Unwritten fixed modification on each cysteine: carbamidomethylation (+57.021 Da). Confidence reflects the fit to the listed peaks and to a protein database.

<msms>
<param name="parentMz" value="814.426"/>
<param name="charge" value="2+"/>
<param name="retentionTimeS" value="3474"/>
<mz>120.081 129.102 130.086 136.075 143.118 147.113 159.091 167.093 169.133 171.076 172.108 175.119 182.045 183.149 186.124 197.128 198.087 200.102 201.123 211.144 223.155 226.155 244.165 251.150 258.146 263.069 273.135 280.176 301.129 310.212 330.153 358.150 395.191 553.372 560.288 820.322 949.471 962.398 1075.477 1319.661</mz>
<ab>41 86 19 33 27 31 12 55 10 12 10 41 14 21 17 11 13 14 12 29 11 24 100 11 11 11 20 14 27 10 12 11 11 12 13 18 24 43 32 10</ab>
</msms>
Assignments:
147.113,y1 +K
244.165,y2 +P
553.372,y5 +PLV
301.129,b2 +HY
820.322,b6
962.398,b8 +AA
1075.477,b9 +I
129.102,y1-H2O
130.086,y1-NH3
226.155,y2-H2O
273.135,a2
169.133,internal VP-CO
183.149,internal IP-CO
197.128,internal VP
211.144,internal IP
310.212,internal PLV
120.081,imm. F
136.075,imm. Y
Possible peptides:
1. HYQDEFAAIPLVPK | fairly confident
PTMs: none
Elemental formula: C77H114N18O21
Calculated mass: 1626.8406 Da
Matched intensity: 61%
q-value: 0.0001
From protein: Cell division protein DedD (dedD, P09549)
Residues: 33-46

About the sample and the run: Sample source (organism): Escherichia coli. Protease: trypsin. The spectra come from Q Exactive, and fragmentation was by HCD.